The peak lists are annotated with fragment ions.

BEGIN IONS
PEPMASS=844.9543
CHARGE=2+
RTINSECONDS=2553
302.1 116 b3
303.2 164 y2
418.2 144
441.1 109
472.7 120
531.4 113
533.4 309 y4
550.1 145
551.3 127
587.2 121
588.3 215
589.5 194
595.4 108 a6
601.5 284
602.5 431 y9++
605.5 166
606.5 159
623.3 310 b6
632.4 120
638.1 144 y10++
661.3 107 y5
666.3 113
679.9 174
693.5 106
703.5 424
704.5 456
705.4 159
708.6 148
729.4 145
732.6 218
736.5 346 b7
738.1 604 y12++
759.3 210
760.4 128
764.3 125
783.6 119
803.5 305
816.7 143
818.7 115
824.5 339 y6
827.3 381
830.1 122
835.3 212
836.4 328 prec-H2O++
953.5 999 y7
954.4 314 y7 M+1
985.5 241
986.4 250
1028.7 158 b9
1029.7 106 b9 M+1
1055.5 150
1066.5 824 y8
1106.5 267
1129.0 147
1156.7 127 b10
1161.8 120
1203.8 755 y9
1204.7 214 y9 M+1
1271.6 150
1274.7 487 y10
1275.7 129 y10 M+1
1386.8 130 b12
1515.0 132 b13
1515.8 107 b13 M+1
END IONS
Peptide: TISIAHIEYQTEKR (99%)
Formula: C74H121N21O24 | Mass error: +2.8 ppm | Intensity explained: 52% | Bonds covered: 11 of 13 | From protein: Elongation factor Tu (tuf, U1G9Y4) | Location: 64-77 | Taxon: Cutibacterium granulosum

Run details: Material from Cutibacterium granulosum DSM 20700 was analysed. The proteins had been digested by trypsin. Instrument: Orbitrap Fusion Lumos, CID. Low-resolution MS/MS; allow 0.5 m/z on fragment masses.